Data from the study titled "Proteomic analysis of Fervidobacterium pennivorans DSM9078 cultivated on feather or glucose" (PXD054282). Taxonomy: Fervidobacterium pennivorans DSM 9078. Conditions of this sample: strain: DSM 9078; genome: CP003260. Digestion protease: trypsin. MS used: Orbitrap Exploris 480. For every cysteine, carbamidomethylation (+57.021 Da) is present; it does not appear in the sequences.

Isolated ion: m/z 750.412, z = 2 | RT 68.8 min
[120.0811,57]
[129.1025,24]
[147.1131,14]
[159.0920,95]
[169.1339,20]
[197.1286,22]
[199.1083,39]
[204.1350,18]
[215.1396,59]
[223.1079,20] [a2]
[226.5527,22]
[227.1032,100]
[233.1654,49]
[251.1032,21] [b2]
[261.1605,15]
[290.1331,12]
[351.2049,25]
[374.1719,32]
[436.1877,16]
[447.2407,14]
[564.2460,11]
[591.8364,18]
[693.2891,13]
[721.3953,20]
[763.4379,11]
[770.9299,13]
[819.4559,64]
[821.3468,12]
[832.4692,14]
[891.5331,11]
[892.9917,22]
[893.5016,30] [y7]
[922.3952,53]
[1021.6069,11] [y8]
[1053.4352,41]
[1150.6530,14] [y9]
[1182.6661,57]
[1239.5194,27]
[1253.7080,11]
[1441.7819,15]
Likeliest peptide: SYVEKDITYLLR
ID confidence: very likely, 90%
Modifications: none; Theoretical neutral mass: 1498.8031 Da; Source protein: ATPase (AAA+ superfamily) (Ferpe_0732, H9UBF9); Measured neutral mass: 1498.809 Da
Further peaks fit a co-eluting peptide: FLWMTQEQCEK/2 at m/z 750.34, with 147.11 (y1), 261.16 (b2), 436.19 (y3), 447.24 (b3), 564.25 (y4), 693.29 (y5), 821.35 (y6), 922.40 (y7), 1053.44 (y8), 1239.52 (y9)